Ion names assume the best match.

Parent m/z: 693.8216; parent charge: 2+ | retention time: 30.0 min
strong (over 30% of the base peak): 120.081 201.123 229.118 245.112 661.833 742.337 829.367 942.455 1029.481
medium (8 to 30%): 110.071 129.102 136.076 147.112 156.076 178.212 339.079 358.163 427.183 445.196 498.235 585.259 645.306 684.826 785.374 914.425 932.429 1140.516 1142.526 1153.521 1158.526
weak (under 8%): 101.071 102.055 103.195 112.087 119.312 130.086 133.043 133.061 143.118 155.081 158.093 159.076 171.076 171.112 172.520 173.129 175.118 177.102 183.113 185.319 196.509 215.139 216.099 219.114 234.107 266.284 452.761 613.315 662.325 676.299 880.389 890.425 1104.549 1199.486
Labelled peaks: y2 (245.11), y7 (829.37), y8 (942.46), y9 (1029.48), y10 (1158.53), b2 (229.12), b3 (358.16), b4 (445.20), b6 (645.31), b10 (1142.53), y10-H2O (1140.52), b4-H2O (427.18), a2 (201.12), int(PRED) (498.24), E immonium (102.06), R-NH3 immonium (112.09)
Peptide call: DLESLSPREDPE, 99%
Modifications: none
Chemical formula: C57H91N15O25
Calculated monoisotopic mass: 1385.6311 Da
Error: -1.7 ppm
Backbone bonds with an ion: 6 of 11

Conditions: Sample details: run type: standard; material: synthetic tryptic peptide pool. Precursors were fragmented using HCD; instrument: Orbitrap Fusion ETD. The peptides are synthetic standards.